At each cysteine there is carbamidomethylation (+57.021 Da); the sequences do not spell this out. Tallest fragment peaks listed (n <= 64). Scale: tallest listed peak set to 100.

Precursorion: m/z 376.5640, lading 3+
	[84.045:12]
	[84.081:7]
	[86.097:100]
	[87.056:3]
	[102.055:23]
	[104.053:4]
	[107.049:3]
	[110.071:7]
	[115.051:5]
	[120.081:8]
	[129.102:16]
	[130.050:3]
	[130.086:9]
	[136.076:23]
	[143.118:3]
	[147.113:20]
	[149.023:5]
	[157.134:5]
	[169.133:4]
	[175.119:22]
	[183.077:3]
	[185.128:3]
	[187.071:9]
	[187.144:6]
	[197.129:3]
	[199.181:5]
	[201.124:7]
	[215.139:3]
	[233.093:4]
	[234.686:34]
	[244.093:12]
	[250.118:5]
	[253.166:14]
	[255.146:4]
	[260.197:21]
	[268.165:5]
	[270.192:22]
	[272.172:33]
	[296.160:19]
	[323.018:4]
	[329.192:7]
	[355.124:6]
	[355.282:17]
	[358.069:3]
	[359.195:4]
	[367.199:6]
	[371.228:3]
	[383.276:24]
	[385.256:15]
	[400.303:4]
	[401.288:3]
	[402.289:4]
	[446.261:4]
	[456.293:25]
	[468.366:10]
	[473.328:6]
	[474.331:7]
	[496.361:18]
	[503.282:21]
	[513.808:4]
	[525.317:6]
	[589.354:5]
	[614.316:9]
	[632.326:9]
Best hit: IRLIEGGELK, very high
Modifications: none | Formula: C50H90N14O15 | Theoretical neutral mass: 1126.6710 Da | Precursor mass error: -0.7 ppm | Intensity explained: 54% | Cleavages seen: 7 of 9 | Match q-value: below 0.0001 | Measured neutral mass: 1126.670 Da | Residues whose order the peaks leave open: I1-R2, G7-E8
Peak labels: 86.10 is Imm-L/I | 383.28 is b3 | 102.06 is Imm-E | 270.19 is b2 | 503.28 is y5 | 260.20 is y2 | 147.11 is y1 | 496.36 is b4 | 355.28 is a3 | 129.10 is y1-H2O | 253.17 is b2-NH3 | 244.09 is int. EGG | 84.05 is Imm-E-H2O | 468.37 is a4 | 130.09 is y1-NH3 | 187.07 is int. EG | 614.32 is y6-H2O | 632.33 is y6 | 84.08 is Imm-K-NH3 | 115.05 is int. GG | 446.26 is y4 | 371.23 is y3-H2O | 87.06 is int. GG-CO

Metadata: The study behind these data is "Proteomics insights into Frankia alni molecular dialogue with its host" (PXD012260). Origin (species): Frankia alni ACN14a. Recorded for this sample: strain: ACN14a. For digestion, trypsin was used. Instrument used: Q Exactive.